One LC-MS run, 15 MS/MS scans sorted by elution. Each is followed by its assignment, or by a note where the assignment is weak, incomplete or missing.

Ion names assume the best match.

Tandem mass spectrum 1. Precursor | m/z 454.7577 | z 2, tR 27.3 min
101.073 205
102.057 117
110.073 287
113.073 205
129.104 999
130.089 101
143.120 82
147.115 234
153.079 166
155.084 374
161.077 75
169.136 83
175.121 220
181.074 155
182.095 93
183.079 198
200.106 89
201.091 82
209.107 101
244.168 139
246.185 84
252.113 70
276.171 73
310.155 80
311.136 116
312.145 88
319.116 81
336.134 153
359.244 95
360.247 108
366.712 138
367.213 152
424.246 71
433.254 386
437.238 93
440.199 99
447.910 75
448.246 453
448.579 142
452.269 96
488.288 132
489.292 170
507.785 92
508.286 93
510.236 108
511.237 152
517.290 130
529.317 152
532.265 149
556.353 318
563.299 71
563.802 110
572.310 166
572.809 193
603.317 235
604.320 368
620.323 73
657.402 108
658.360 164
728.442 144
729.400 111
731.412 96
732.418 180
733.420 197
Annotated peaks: 110.073 = immonium H, 129.104 = y1-H2O, 130.089 = y1-NH3, 147.115 = y1, 153.079 = a1, 181.074 = b1, 246.185 = y2, 252.113 = b2, 556.353 = y6, 657.402 = y7, 728.442 = y8
Possible peptides:
* (carb)-HATPGGVVK [75%]

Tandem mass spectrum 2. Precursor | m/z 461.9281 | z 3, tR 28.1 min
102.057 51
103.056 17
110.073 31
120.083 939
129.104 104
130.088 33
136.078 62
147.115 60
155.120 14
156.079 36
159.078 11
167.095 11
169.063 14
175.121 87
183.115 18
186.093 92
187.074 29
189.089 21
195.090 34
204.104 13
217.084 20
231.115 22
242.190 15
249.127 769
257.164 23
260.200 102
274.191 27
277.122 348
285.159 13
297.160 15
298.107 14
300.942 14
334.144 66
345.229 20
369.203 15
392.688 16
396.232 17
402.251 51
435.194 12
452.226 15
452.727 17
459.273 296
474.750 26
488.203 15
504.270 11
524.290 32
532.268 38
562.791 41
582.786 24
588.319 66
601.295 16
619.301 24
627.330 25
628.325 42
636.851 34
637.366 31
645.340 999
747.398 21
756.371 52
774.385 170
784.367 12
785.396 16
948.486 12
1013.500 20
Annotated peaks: 102.057 = immonium E, 129.104 = y1-H2O, 130.088 = y1-NH3, 147.115 = y1, 183.115 = b2-NH3, 242.190 = y2-H2O, 260.200 = y2, 297.160 = b3, 396.232 = b4, 504.270 = y4, 524.290 = b5, 562.791 = b10^2, 601.295 = y5-H2O, 619.301 = y5, 747.398 = y6
Possible peptides:
* KAN(-nh3)VQIKDEDLK [15%]
* KANVQ(-nh3)IKDEDLK [10%]

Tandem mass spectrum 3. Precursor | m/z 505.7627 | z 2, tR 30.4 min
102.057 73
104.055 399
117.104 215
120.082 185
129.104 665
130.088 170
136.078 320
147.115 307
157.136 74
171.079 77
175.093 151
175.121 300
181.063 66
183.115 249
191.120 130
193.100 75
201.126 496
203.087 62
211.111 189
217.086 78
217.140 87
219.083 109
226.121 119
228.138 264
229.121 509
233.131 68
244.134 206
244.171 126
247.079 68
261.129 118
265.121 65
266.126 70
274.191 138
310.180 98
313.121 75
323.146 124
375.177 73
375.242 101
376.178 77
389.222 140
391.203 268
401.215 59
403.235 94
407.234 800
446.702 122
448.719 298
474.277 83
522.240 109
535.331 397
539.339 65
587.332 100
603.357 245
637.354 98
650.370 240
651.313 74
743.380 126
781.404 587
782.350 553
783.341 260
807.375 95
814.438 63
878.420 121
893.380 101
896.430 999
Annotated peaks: 104.055 = immonium M, 129.104 = y1-H2O, 130.088 = y1-NH3, 136.078 = immonium Y, 147.115 = y1, 201.126 = a2, 211.111 = b2-H2O, 219.083 = int. DM-CO, 229.121 = b2, 233.131 = int. PY-CO, 244.134 = int. DK, 247.079 = int. DM, 261.129 = int. PY, 310.180 = y2, 375.177 = int. MDK, 389.222 = y3-H2O, 391.203 = y6^2, 407.234 = y3, 448.719 = y7^2, 535.331 = y4, 781.404 = y6, 878.420 = y7-H2O, 896.430 = y7
Possible peptides:
* IDMDKPYK at M+1 [99%]

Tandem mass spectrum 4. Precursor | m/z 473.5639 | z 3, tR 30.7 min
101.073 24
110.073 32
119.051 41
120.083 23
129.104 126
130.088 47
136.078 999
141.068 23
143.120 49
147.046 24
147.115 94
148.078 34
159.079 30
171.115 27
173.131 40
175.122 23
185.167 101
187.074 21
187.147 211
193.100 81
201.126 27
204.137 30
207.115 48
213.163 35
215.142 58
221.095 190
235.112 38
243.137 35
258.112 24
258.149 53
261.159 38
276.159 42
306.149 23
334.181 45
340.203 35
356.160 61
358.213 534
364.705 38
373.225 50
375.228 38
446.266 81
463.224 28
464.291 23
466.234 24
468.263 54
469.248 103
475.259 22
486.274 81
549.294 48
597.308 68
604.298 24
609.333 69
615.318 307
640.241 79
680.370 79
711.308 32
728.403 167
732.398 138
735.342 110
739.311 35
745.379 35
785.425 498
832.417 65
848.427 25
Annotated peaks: 110.073 = immonium H, 129.104 = y1-H2O, 130.088 = y1-NH3, 136.078 = immonium Y, 147.115 = y1, 258.149 = y2-H2O, 276.159 = y2, 306.149 = int. AYA, 334.181 = int. VAY, 375.228 = y3, 446.266 = y4, 463.224 = int. YAVE, 609.333 = y5, 640.241 = b6, 680.370 = y6, 739.311 = b7
Possible peptides:
* SNHEN(deam)GVAYAVEK [70%]
* SN(deam)HENGVAYAVEK [20%]

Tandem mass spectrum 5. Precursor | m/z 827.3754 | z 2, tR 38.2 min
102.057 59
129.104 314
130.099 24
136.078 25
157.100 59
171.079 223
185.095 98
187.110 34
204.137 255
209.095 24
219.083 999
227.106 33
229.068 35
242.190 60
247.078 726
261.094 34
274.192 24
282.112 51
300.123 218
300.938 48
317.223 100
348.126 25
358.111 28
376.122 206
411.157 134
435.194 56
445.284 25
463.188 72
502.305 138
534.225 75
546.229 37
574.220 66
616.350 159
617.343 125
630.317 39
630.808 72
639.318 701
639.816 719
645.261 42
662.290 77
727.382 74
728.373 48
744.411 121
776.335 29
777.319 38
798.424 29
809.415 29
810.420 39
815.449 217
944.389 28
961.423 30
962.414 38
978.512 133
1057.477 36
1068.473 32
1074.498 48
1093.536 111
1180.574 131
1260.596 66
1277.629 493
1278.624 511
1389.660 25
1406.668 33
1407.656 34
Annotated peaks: 102.057 = immonium E, 136.078 = immonium Y, 157.100 = int. PS-CO, 185.095 = int. PS, 187.110 = y2-NH3, 204.137 = y2, 209.095 = int. EP-H2O, 219.083 = a2, 227.106 = int. EP, 229.068 = b2-H2O, 242.190 = int. LK, 247.078 = b2, 261.094 = int. ME, 282.112 = int. PSD-H2O, 300.123 = int. PSD, 317.223 = y3, 348.126 = a3, 358.111 = b3-H2O, 376.122 = b3, 445.284 = y4, 463.188 = int. PSDY, 502.305 = y5, 534.225 = int. PSDYA, 616.350 = y6, 630.317 = y12-H2O^2, 630.808 = y12-NH3^2, 639.318 = y12^2, 639.816 = y12^2 M+1, 662.290 = int. PSDYAQ, 727.382 = y7-NH3, 744.411 = y7, 798.424 = y8-NH3, 815.449 = y8, 978.512 = y9, 1093.536 = y10, 1180.574 = y11, 1260.596 = y12-NH3, 1277.629 = y12, 1278.624 = y12 M+1, 1406.668 = y13
Possible peptides:
* DMEPSDYAQNGQLKG at M+1 [99%]

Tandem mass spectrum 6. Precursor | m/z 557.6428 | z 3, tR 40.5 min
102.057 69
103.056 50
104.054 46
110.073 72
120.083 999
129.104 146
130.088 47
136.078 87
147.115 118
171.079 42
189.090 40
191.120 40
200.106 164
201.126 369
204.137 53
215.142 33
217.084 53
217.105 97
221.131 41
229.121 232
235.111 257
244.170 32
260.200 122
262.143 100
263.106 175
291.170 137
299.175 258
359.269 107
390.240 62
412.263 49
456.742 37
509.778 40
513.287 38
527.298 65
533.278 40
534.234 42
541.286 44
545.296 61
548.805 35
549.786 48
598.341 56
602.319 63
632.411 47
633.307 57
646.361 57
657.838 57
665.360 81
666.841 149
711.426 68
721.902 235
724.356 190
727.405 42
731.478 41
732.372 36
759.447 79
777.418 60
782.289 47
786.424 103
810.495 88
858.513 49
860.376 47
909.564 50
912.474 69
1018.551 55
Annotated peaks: 102.057 = immonium E, 110.073 = immonium H, 129.104 = y1-H2O, 130.088 = y1-NH3, 147.115 = y1, 201.126 = a2, 204.137 = y2, 229.121 = b2, 291.170 = y3, 390.240 = y4, 527.298 = y5, 598.341 = y6, 665.360 = y13^2, 711.426 = y7, 721.902 = y14^2, 777.418 = y15-H2O^2, 786.424 = y15^2, 810.495 = y8, 909.564 = y9
Possible peptides:
* VELEN(-nh3)GHVVLAHVSGK [70%]

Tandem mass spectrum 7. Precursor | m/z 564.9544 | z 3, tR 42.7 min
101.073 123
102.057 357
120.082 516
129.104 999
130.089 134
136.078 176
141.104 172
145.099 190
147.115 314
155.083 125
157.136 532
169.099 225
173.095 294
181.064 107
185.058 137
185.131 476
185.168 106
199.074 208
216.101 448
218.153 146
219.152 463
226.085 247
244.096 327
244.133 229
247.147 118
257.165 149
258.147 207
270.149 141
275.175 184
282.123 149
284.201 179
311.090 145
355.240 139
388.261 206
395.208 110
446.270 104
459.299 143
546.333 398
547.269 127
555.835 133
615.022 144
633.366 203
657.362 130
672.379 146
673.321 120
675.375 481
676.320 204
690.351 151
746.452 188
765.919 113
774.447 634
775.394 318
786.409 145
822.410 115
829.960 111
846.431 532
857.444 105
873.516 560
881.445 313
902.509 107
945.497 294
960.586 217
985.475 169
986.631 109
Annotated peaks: 102.057 = a1, 120.082 = immonium F, 130.089 = y1-NH3, 136.078 = immonium Y, 147.115 = y1, 173.095 = a2, 218.153 = y2, 690.351 = b7-H2O, 822.410 = y7, 985.475 = y8
Possible peptides:
* EALGSHIYN(deam)NFVEAK [20%]
* EALGSHIYNN(deam)FVEAK [10%]
* MLDTLEESVSEQAIK [5%]

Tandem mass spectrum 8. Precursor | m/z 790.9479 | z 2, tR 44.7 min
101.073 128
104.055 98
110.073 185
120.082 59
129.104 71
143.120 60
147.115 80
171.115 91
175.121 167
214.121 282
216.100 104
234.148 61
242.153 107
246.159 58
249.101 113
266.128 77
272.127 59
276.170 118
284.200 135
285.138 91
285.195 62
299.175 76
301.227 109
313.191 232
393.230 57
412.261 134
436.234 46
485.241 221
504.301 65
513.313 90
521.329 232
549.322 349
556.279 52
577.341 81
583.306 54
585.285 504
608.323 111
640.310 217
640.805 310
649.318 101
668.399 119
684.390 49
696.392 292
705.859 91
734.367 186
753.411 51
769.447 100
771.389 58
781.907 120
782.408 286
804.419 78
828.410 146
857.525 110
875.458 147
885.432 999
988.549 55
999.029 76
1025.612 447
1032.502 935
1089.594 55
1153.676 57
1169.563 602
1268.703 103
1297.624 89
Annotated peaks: 129.104 = y1-H2O, 147.115 = y1, 214.121 = b2, 234.148 = y2, 272.127 = int. VDG, 285.195 = a3, 313.191 = b3, 485.241 = b5, 504.301 = y10-H2O^2, 513.313 = y10^2, 556.279 = b6, 577.341 = y12^2, 684.390 = y14^2, 857.525 = y8, 1025.612 = y10, 1153.676 = y12, 1268.703 = y13
Possible peptides:
* (carb)-GLVDGAPAPIKEGVSK [75%]

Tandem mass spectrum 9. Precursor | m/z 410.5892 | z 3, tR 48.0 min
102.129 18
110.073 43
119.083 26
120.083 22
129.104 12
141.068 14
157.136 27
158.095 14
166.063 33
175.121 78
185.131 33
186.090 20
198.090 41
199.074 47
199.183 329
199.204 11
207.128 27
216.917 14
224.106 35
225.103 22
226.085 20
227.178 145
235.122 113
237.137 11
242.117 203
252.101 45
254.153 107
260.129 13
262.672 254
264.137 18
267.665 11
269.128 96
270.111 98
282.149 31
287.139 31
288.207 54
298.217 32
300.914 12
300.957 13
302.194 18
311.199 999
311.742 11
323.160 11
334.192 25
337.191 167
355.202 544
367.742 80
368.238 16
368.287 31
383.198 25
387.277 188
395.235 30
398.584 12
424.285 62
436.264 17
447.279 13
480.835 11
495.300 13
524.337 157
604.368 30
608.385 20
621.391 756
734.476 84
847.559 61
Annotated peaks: 110.073 = immonium H, 157.136 = int. AI-CO, 158.095 = y1-NH3, 175.121 = y1, 185.131 = int. AI, 199.074 = b2, 199.183 = int. IL-CO, 207.128 = int. PH-CO, 227.178 = int. IL, 235.122 = int. PH, 237.137 = int. HV, 242.117 = a3, 252.101 = b3-H2O, 262.672 = y4^2, 270.111 = b3, 282.149 = int. N(-nh3)AI, 288.207 = y2, 298.217 = int. AIL, 311.199 = y5^2, 334.192 = int. PHV, 355.202 = a4, 367.742 = y6^2, 383.198 = b4, 387.277 = y3, 395.235 = int. N(-nh3)AIL, 424.285 = y7^2, 447.279 = int. LPHV, 524.337 = y4, 604.368 = y5-NH3, 621.391 = y5, 734.476 = y6, 847.559 = y7
Possible peptides:
* TN(-nh3)AILLPHVIR [70%]

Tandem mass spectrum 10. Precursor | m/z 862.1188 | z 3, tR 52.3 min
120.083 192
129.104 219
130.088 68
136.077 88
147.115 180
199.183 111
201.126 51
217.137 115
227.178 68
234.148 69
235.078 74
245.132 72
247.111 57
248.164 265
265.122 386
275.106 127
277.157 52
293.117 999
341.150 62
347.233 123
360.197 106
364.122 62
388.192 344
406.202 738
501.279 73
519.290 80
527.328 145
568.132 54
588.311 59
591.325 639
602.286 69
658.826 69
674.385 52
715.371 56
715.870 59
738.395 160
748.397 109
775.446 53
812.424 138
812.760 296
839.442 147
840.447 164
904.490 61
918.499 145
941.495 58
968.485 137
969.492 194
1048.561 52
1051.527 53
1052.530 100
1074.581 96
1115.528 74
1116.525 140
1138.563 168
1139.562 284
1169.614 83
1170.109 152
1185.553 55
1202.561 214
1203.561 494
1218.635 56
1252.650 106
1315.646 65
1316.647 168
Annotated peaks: 120.083 = immonium F, 129.104 = y1-H2O, 130.088 = y1-NH3, 136.077 = immonium Y, 147.115 = y1, 217.137 = a2, 234.148 = y2, 245.132 = b2, 347.233 = y3, 501.279 = y5-NH3, 715.371 = y14-NH3^2, 715.870 = y14-NH3^2 M+1, 748.397 = y7, 812.424 = y24^3, 812.760 = y24^3 M+1, 918.499 = y9, 968.485 = b19^2, 1052.530 = b21-H2O^2, 1074.581 = y11, 1169.614 = y23^2, 1170.109 = y23^2 M+1, 1218.635 = b24^2
Possible peptides:
* FPGGETLTYGLKEDGVGITEGNLSK at M+2 [90%]

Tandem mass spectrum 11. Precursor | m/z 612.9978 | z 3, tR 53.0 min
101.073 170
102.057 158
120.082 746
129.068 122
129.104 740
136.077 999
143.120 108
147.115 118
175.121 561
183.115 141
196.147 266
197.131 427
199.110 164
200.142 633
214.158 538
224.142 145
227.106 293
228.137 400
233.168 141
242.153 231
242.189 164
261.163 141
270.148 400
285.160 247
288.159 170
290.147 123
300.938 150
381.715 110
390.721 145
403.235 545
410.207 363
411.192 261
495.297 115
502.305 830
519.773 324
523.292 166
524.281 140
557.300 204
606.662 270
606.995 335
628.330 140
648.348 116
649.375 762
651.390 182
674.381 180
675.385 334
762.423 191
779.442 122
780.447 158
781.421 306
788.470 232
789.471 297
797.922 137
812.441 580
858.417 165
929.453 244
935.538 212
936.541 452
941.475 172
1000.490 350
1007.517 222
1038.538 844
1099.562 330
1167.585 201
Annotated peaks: 101.073 = a1, 102.057 = immonium E, 120.082 = immonium F, 136.077 = immonium Y, 175.121 = y1, 199.110 = int. EP-CO, 214.158 = a2, 224.142 = b2-H2O, 227.106 = int. EP, 242.153 = b2, 242.189 = int. LK, 290.147 = y2, 390.721 = b7-H2O^2, 403.235 = y3, 410.207 = b4-H2O, 411.192 = b4-NH3, 502.305 = y4, 519.773 = y8^2, 523.292 = b5-H2O, 524.281 = b5-NH3, 606.662 = parent-H2O^3, 606.995 = parent-H2O^3 M+1, 648.348 = y10^2, 649.375 = y5, 651.390 = b6-H2O, 781.421 = b7-NH3, 797.922 = y13^2, 812.441 = y6, 1007.517 = b9-NH3, 1038.538 = y8, 1167.585 = y9
Possible peptides:
* QLADLKEPEYFVLDR at M+1 [99%]

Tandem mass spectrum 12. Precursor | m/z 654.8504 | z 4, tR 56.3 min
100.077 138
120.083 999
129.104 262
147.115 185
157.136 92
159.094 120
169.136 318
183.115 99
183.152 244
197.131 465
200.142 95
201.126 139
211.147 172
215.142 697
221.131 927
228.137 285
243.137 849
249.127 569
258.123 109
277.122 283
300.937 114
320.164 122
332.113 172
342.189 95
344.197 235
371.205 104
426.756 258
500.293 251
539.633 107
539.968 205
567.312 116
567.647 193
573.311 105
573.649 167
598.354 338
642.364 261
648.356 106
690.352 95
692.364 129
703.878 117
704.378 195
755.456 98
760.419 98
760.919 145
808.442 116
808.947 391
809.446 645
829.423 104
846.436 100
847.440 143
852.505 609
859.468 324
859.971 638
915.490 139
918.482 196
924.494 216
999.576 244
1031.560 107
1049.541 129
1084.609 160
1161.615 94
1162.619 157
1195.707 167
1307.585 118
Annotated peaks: 120.083 = immonium F, 129.104 = y1-H2O, 147.115 = y1, 200.142 = a2, 228.137 = b2, 332.113 = int. TDD, 371.205 = y3, 426.756 = y8^2, 500.293 = y9^2, 598.354 = y11^2, 642.364 = y6, 755.456 = y7, 760.919 = y14-H2O^2, 829.423 = b8, 852.505 = y8, 999.576 = y9, 1195.707 = y11, 1307.585 = b12
Possible peptides:
* LNAGKTDEFTDDIPVFPISAISHK at M+1 [90%]

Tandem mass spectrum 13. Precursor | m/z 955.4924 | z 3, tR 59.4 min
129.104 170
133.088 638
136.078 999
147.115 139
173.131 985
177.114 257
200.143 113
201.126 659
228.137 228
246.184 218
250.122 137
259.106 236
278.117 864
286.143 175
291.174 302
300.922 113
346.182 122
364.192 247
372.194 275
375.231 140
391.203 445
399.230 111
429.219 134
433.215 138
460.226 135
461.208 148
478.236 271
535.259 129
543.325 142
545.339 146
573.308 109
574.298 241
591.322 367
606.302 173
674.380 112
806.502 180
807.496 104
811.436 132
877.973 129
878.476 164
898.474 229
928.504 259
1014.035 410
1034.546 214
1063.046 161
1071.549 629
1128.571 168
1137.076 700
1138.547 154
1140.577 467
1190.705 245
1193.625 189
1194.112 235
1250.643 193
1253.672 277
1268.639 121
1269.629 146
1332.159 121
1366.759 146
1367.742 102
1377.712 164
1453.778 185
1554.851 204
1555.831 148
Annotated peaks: 129.104 = y1-H2O, 136.078 = immonium Y, 147.115 = y1, 173.131 = a2, 200.143 = int. NL-CO, 201.126 = b2, 228.137 = int. NL, 246.184 = y2, 250.122 = int. YN-CO, 278.117 = int. YN, 346.182 = b3-H2O, 364.192 = b3, 375.231 = y3, 391.203 = int. IYN, 399.230 = int. GIEV, 460.226 = b4-H2O, 461.208 = b4-NH3, 478.236 = b4, 545.339 = y5, 573.308 = b5-H2O, 574.298 = b5-NH3, 591.322 = b5, 674.380 = y6, 811.436 = y7, 877.973 = y16^2, 878.476 = y16^2 M+1, 898.474 = y8, 928.504 = y17^2, 1014.035 = y19^2, 1063.046 = y20-NH3^2, 1071.549 = y20^2, 1128.571 = y21-NH3^2, 1137.076 = y21^2, 1140.577 = y10, 1193.625 = y22^2, 1250.643 = y23^2, 1253.672 = y11, 1332.159 = y24^2, 1366.759 = y12, 1453.778 = y13, 1554.851 = y14
Possible peptides:
* SIYNLMDGNTSLTSLINQSHEGIEVK at M+1 [99%]

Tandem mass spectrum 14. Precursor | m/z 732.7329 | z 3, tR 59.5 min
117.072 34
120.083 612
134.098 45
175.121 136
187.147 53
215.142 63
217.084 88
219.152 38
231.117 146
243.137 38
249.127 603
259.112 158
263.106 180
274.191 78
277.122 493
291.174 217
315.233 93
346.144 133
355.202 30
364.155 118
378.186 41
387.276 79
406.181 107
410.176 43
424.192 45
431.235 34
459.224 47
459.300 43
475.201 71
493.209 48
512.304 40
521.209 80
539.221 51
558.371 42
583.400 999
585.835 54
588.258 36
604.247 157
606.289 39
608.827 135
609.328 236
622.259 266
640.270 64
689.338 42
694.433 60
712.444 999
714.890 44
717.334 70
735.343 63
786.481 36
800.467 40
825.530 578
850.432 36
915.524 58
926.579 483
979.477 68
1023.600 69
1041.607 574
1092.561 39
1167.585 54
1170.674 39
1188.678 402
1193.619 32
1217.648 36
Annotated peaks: 459.300 = y4, 558.371 = y5, 786.481 = y7, 915.524 = y8, 1167.585 = b12
Possible peptides:
* SLAIHAGATESEIEEVVAQLK at M+1 [50%]

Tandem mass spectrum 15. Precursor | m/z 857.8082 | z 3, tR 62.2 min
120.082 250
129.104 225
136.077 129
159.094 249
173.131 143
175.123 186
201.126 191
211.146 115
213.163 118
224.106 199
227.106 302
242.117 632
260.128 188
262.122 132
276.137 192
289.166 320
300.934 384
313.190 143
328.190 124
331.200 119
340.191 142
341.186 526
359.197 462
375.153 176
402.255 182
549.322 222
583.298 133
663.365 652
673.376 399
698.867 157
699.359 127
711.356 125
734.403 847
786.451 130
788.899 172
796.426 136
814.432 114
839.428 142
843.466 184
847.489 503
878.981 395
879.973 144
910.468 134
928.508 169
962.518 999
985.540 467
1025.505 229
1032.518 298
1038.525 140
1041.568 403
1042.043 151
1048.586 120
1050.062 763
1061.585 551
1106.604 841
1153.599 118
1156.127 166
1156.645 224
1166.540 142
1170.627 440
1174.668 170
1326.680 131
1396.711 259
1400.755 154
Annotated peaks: 120.082 = immonium F, 173.131 = int. TV-CO, 175.123 = y1, 201.126 = int. TV, 213.163 = int. VI, 227.106 = int. EP, 242.117 = b3-H2O, 260.128 = b3, 262.122 = int. NF, 289.166 = y2, 328.190 = int. IVD, 331.200 = a4, 340.191 = int. PEI, 341.186 = b4-H2O, 359.197 = b4, 402.255 = y3, 549.322 = y4, 663.365 = y5, 698.867 = b13^2, 734.403 = y6, 796.426 = b8-H2O, 814.432 = b8, 843.466 = y14^2, 847.489 = y7, 878.981 = y15^2, 928.508 = y16^2, 962.518 = y8, 985.540 = y17^2, 1041.568 = b10, 1050.062 = y18^2, 1061.585 = y9, 1106.604 = y19^2, 1153.599 = b11-NH3, 1156.127 = y20^2, 1170.627 = b11, 1174.668 = y10, 1396.711 = b13, 1400.755 = y12
Possible peptides:
* GTTVIENVAREPEIVDLANFLNR at M+1 [99%]

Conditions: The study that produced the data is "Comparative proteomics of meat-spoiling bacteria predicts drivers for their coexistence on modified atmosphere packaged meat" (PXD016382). The sample: material: bacterial cells; medium: meat simulation medium; time: exponential growth phase. Proteolysis was carried out with trypsin. Recorded with HCD fragmentation (instrument: Q Exactive HF-X).